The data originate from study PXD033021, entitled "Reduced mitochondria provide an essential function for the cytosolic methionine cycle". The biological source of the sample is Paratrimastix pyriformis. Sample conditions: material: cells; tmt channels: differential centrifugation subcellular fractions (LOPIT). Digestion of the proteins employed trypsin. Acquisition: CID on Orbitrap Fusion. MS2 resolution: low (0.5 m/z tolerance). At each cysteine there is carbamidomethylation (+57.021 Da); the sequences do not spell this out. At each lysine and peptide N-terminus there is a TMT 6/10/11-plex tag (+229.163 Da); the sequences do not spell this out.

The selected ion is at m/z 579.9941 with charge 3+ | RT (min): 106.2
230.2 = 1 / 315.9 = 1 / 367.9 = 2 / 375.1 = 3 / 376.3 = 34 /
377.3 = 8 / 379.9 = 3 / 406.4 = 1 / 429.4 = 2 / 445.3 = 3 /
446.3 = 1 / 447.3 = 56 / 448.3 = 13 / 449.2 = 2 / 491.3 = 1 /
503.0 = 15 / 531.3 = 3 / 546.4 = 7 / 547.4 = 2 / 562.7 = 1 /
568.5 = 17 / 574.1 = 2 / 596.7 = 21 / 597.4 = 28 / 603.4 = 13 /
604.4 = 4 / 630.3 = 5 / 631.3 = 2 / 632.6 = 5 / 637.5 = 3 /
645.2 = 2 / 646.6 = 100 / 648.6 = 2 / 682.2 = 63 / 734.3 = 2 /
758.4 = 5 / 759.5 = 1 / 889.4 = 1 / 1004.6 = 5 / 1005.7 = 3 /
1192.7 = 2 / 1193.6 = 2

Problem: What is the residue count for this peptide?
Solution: Residue count: 12.

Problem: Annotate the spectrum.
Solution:
376.3,y1 +K
447.3,y2 +A
546.4,y3 +V
603.4,y4 +G
531.3,b3 +STL
630.3,b4 +V
758.4,b5 +Q
379.9,b5^2+
445.3,b6^2+ +M
1004.6,b7 +D
503.0,b7^2+
568.5,b8^2+ +M
1192.7,b9 +G
596.7,b9^2+
646.6,b10^2+ +V
682.2,b11^2+ +A
429.4,y2-18
637.5,b10-18^2+
574.1,parent-18^3+
377.3,y1 M+1
448.3,y2 M+1
547.4,y3 M+1
631.3,b4 M+1
759.5,b5 M+1
1005.7,b7 M+1
1193.6,b9 M+1

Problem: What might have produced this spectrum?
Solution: STLVQMDMGVAK, probability 0.99